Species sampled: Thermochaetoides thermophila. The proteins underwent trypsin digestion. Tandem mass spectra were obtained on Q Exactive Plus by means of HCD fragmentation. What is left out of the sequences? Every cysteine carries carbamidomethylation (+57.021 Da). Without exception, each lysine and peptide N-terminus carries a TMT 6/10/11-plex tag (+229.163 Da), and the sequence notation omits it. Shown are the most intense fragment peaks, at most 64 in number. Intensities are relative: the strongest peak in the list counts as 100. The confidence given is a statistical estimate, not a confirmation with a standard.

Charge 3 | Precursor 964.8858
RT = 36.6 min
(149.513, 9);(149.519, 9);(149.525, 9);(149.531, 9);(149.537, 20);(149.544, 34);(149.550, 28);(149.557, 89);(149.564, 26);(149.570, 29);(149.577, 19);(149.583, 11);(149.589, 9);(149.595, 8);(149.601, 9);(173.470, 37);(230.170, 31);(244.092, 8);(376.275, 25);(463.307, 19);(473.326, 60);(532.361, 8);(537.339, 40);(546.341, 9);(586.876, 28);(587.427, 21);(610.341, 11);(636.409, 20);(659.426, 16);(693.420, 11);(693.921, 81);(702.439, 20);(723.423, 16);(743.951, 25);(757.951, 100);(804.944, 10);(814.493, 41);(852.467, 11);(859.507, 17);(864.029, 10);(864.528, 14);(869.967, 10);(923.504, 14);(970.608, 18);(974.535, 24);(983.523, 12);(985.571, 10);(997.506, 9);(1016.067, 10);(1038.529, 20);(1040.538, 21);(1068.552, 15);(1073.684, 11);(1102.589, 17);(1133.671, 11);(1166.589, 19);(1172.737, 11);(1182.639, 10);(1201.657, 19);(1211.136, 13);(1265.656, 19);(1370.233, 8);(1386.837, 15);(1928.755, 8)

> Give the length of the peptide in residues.
The peptide is 19 residues long.

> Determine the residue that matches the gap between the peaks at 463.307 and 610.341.
Gap of 147.034 observed, consistent with residue mass 147.035 for methionine (M) with oxidation.

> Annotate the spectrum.
mz,ion
376.275,y(1) +K
463.307,y(2) +S
610.341,y(3) +M[Oxidation]
723.423,y(4) +L
852.467,y(5) +E
923.504,y(6) +A
1038.529,y(7) +D
1166.589,y(8) +Q
1265.656,y(9) +V
587.427,b(1) +K
537.339,b(5)++
1172.737,b(6) +V
586.876,b(6)++
636.409,b(7)++ +V
1386.837,b(8) +D
693.921,b(8)++
757.951,b(9)++ +Q
814.493,b(10)++ +I
864.029,b(11)++ +V
985.571,b(13)++ +QD
546.341,y(3)-CH4SO
659.426,y(4)-CH4SO
859.507,y(6)-CH4SO
974.535,y(7)-CH4SO
1102.589,y(8)-CH4SO
1201.657,y(9)-CH4SO
244.092,internal DQ
230.170,tag ion
864.528,b(11)++ 13C

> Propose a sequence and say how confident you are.
KPFIEVVDQIVQDAELM[Oxidation]SK (confidence 99%)

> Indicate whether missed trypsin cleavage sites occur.
Zero missed sites.

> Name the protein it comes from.
Uncharacterized protein (CTHT_0028790, G0S7T9, Chaetomium thermophilum), residues 118 to 136.

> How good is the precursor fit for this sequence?
Theoretical m/z = 964.8835, thus error = +2.4 ppm.